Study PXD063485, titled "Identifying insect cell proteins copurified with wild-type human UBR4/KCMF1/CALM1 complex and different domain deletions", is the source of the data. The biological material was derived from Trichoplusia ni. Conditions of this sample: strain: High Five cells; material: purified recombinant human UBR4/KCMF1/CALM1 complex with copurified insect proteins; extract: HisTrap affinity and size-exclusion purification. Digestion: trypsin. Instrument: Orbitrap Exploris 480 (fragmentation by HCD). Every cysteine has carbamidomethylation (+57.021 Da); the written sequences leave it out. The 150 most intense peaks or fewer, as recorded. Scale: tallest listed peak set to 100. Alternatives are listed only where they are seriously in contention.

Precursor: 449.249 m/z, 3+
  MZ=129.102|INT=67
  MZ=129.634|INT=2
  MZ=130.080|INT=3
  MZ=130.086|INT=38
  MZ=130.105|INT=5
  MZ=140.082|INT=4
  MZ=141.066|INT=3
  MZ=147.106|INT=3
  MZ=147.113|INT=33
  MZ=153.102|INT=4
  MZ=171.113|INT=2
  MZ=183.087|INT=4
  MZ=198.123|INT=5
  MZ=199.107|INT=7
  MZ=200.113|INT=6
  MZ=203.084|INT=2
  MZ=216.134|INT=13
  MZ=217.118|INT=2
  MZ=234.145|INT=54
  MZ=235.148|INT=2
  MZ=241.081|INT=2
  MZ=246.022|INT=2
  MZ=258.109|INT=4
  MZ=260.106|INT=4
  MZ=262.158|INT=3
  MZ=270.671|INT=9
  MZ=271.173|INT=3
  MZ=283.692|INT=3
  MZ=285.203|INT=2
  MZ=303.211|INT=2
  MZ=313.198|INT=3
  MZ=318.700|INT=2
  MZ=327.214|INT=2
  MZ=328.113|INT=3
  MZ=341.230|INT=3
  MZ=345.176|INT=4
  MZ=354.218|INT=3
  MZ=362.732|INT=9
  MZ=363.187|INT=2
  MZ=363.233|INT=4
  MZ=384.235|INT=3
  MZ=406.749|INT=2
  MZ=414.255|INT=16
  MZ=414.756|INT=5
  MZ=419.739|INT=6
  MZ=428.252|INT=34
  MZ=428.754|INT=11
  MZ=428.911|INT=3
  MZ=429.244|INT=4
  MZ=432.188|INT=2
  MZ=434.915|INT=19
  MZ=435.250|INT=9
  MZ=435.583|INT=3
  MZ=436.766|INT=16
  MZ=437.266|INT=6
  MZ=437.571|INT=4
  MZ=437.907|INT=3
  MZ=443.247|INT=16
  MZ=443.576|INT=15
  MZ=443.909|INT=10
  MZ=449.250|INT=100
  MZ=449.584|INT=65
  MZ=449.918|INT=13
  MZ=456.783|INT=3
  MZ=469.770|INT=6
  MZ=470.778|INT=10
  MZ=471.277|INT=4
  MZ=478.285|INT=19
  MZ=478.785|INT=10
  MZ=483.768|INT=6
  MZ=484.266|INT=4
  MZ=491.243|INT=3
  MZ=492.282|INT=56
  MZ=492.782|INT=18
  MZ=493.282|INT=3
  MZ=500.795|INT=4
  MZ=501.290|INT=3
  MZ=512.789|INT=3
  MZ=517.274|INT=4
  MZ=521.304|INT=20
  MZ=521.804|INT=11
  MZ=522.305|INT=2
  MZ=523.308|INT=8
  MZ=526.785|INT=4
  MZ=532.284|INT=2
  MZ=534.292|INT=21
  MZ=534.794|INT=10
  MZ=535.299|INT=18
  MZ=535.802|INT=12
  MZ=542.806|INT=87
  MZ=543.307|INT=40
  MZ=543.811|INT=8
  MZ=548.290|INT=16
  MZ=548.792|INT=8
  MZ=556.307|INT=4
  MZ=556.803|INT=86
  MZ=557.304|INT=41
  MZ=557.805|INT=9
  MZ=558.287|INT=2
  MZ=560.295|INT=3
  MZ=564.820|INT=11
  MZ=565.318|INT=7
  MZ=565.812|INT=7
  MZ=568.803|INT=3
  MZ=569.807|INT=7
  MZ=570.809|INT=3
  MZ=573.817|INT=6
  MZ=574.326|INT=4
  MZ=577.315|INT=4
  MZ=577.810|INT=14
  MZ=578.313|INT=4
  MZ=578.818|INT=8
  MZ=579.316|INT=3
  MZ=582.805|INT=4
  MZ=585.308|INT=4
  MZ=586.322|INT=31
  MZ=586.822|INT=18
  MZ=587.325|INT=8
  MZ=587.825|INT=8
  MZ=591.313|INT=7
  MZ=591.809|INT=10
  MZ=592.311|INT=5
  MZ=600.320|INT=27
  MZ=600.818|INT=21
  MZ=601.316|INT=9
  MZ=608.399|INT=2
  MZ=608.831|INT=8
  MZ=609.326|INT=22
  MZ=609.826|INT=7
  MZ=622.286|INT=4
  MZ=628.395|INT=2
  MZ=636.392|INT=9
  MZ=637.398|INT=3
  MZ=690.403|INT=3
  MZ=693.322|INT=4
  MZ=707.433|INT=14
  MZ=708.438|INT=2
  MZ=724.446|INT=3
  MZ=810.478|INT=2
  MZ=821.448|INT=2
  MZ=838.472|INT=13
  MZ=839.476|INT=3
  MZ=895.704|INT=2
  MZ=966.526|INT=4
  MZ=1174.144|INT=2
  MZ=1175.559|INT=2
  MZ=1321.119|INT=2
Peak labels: 147.11 (y1), 234.15 (y2), 363.19 (y3), 491.24 (y4), 622.29 (y5), 693.32 (y6), 517.27 (y9 2+), 573.82 (y10 2+), 200.11 (b1), 313.20 (b2), 384.24 (b3), 270.67 (b4 2+), 327.21 (b5 2+), 362.73 (b6 2+), 428.25 (b7 2+), 492.28 (b8 2+), 556.80 (b9 2+), 600.32 (b10 2+), 129.10 (y1-H2O), 130.09 (y1-NH3), 216.13 (y2-H2O), 217.12 (y2-NH3), 345.18 (y3-H2O), 523.31 (b4-NH3), 262.16 (b4-NH3 2+), 636.39 (b5-NH3), 318.70 (b5-NH3 2+), 707.43 (b6-NH3), 354.22 (b6-NH3 2+), 838.47 (b7-NH3), 419.74 (b7-NH3 2+), 966.53 (b8-NH3), 483.77 (b8-NH3 2+), 548.29 (b9-NH3 2+), 591.31 (b10-H2O 2+), 591.81 (b10-NH3 2+), 285.20 (a2), 443.25 (p-H2O 3+), 449.25 (p 3+), 203.08 (AM internal), 258.11 (QE internal), 260.11 (MQ internal), 341.23 (LAR internal), 235.15 (y2 13C), 271.17 (b4 2+ 13C), 363.23 (b6 2+ 13C), 428.75 (b7 2+ 13C), 449.58 (p 3+ 13C), 449.92 (p 3+ 13C2), 484.27 (b8-NH3 2+ 13C), 492.78 (b8 2+ 13C), 493.28 (b8 2+ 13C2), 548.79 (b9-NH3 2+ 13C), 557.30 (b9 2+ 13C), 557.81 (b9 2+ 13C2), 592.31 (b10-NH3 2+ 13C), 600.82 (b10 2+ 13C), 601.32 (b10 2+ 13C2), 637.40 (b5-NH3 13C), 708.44 (b6-NH3 13C), 839.48 (b7-NH3 13C)
Candidates, best first:
* [+43.0058]-RLARIAMQESK 85%
Chemical formula: C55H100N20O17S; From protein: Remodeling and spacing factor 1-like (LOC113497447, A0A7E5VXF6); Protein's organism: Trichoplusia ni; Measured neutral mass: 1344.725 Da